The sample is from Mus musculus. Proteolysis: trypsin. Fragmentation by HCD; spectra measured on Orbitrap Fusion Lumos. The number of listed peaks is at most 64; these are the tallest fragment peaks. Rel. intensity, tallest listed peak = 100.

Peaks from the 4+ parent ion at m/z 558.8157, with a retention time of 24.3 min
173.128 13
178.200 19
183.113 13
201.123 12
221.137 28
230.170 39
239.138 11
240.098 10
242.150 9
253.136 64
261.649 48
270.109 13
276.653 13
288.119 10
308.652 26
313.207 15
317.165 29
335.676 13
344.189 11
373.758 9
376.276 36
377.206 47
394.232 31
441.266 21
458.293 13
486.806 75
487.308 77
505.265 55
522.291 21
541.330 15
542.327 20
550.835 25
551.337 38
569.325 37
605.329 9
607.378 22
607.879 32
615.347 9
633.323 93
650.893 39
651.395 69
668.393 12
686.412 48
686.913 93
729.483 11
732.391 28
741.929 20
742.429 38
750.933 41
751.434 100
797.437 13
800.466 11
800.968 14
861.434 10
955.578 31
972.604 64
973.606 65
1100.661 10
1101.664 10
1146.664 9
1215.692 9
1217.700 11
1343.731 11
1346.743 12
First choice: [+229.1629]-M[+15.9949]QQVEASLQPETLRK[+229.1629] [0.99]
Mods: a TMT 6/10/11-plex tag on the N-terminus, oxidation on M1 and a TMT 6/10/11-plex tag on K15 | Elemental formula: C90[13C]8H168N24[15N]2O30S | Calculated monoisotopic mass: 2231.2349 Da | Error: -0.6 ppm | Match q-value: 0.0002 | Precursor neutral mass: 2231.234 Da | Order taken from the database: P10-E11, T12-R14
Interpreted peaks:
173.128 13 n/a
178.200 19 n/a
183.113 13 n/a
201.123 12 n/a
221.137 28 n/a
230.170 39 tag ion
239.138 11 n/a
240.098 10 n/a
242.150 9 n/a
253.136 64 n/a
261.649 48 n/a
270.109 13 internal-EAS-H2O
276.653 13 n/a
288.119 10 internal-EAS
308.652 26 n/a
313.207 15 n/a
317.165 29 n/a
335.676 13 n/a
344.189 11 n/a
373.758 9 y4++
376.276 36 y1
377.206 47 b1
394.232 31 n/a
441.266 21 b2-CH4SO
458.293 13 n/a
486.806 75 y6++
487.308 77 y6++ iso1
505.265 55 b2
522.291 21 n/a
541.330 15 n/a
542.327 20 y7-NH3++
550.835 25 y7++
551.337 38 n/a
569.325 37 b3-CH4SO
605.329 9 a3
607.378 22 y8++
607.879 32 y8++ iso1
615.347 9 n/a
633.323 93 b3
650.893 39 y9++
651.395 69 n/a
668.393 12 b4-CH4SO
686.412 48 y10++
686.913 93 n/a
729.483 11 y4-NH3
732.391 28 b4
741.929 20 y11-H2O++
742.429 38 n/a
750.933 41 y11++
751.434 100 n/a
797.437 13 b5-CH4SO
800.466 11 y12++
800.968 14 y12++ iso1
861.434 10 b5
955.578 31 y6-NH3
972.604 64 y6
973.606 65 y6 iso1
1100.661 10 y7
1101.664 10 y7 iso1
1146.664 9 n/a
1215.692 9 n/a
1217.700 11 n/a
1343.731 11 n/a
1346.743 12 n/a